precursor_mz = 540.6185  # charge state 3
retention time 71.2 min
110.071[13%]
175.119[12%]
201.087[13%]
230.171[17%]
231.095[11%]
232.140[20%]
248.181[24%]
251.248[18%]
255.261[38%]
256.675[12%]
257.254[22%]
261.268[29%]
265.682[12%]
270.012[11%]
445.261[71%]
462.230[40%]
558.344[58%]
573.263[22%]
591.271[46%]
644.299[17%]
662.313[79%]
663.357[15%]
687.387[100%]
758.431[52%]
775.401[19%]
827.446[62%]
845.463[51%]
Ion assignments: b4 = 687.387; y6 = 662.313; b2 = 445.261; b6-H2O = 827.446; b3 = 558.344; b5 = 758.431; b6 = 845.463; y5 = 591.271; y4 = 462.230; y5-H2O = 573.263; y2 = 232.140; y7 = 775.401; whole tag = 230.171; y6-H2O = 644.299; int. EA = 201.087; y1 = 175.119
Top candidate: [+229.1629]-QSLEASLAETEGR
Match probability: 99%
Modified residues: a TMT 6/10/11-plex tag on the N-terminus; Formula: C64[13C]4H115N18[15N]O26; Calculated mass: 1618.8365 Da; Error: -1.8 ppm; Explained intensity: 77%; Observed mass: 1618.834 Da; Order taken from the database: Q1-S2, T10-E11

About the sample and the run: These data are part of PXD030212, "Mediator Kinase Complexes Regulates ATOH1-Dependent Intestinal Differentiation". Origin (species): Mus musculus. Sample details: material: small intestinal organoids. Proteins were digested with trypsin. Data acquired on Orbitrap Exploris 480.